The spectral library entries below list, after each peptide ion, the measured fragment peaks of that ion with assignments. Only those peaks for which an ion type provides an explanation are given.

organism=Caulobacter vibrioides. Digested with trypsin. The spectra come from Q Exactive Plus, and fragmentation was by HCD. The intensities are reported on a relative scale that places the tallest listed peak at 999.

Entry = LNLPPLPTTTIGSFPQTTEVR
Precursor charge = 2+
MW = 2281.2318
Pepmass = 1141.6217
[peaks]
{175.12, 35} <y1+>
{183.15, 26} <LP-CO internal>
{195.11, 37} <PP internal>
{211.14, 39} <LP internal>
{228.13, 189} <b2+>
{274.19, 55} <y2+>
{308.20, 256} <LPP internal>
{325.19, 41} <NLP internal>
{341.22, 45} <b3+>
{421.28, 34} <LPPL internal>
{535.32, 43} <b5+>
{620.41, 56} <a6+>
{648.41, 79} <b6+>
{830.43, 153} <y7+>
{971.52, 999} <y18++>
{977.50, 31} <y8+>
{1064.53, 24} <y9+>
{1121.56, 113} <y10+>
{1234.64, 45} <y11+>
{1335.69, 47} <y12+>
{1436.75, 32} <y13+>
{1634.84, 499} <y15+>
{1747.93, 23} <y16+>
{1844.97, 159} <y17+>
{1942.02, 65} <y18+>
Confidence: almost certain